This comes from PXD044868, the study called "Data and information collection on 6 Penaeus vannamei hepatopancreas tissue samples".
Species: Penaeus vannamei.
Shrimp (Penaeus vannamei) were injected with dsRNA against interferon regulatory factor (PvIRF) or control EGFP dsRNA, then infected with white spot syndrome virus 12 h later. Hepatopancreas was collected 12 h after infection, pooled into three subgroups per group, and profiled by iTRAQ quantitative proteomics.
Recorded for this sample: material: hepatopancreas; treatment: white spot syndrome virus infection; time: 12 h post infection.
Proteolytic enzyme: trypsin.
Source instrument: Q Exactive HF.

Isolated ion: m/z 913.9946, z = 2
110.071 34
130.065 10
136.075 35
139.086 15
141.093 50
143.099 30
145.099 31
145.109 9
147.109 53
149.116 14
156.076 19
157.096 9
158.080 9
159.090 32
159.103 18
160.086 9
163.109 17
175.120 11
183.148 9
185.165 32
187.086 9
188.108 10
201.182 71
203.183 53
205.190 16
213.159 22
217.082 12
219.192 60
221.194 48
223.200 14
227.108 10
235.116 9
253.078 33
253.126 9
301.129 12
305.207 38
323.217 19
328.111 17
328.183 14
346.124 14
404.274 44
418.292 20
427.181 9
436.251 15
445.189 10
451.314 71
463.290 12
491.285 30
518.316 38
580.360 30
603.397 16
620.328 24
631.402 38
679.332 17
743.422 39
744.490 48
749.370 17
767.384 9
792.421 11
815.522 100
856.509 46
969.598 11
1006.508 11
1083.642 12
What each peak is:
136.08 Imm-Y
159.09 Imm-W
185.17 a2
213.16 b2
328.11 internal DTE-H2O
328.18 b3
346.12 internal DTE
445.19 internal VDTE
451.31 y1
580.36 y2
743.42 y3
856.51 y4
969.60 y5
1083.64 y6
Top candidate: IVDTEWNILYEK(itraq8)
Posterior probability: 0.99
Next best: none in contention
Modified residues: an iTRAQ 8-plex tag on K12; Explained intensity: 24%; Species: Penaeus vannamei